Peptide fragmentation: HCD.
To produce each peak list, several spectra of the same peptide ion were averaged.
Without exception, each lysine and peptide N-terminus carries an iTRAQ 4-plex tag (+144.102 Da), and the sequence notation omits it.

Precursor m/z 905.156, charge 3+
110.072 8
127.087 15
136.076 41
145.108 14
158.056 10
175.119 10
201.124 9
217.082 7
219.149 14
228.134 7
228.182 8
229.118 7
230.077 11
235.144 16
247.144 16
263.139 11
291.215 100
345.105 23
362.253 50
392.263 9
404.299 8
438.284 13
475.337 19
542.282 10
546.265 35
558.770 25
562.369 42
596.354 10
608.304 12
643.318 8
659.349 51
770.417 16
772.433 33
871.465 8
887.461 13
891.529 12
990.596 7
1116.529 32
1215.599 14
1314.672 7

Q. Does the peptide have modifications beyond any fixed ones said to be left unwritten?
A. None to report.

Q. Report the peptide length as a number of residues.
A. 22 residues in total.

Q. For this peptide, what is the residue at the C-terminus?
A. K, that is, lysine.

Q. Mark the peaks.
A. 291.22 (y_1 +K); 362.25 (y_2 +A); 475.34 (y_3 +L); 562.37 (y_4 +S); 891.53 (y_7 +DTI); 990.60 (y_8 +V); 546.27 (b_4); 659.35 (b_5 +L); 772.43 (b_6 +I); 887.46 (b_7 +D); 1116.53 (b_9 +ND); 1215.60 (b_10 +V); 1314.67 (b_11 +V); 201.12 (int IS); 217.08 (int DT); 219.15 (int VF-28); 229.12 (int ID); 230.08 (int DN); 235.14 (int VY-28); 247.14 (int VF); 263.14 (int VY); 345.11 (int DND); 136.08 (imm Y); 145.11 (tag ion)

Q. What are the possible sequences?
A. ASNELIDNDVVFVYVDTISLAK, very strong

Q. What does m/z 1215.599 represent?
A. It is b_10 at m/z 1215.599: the first 10 residues (ASNELIDNDV), charge 1+.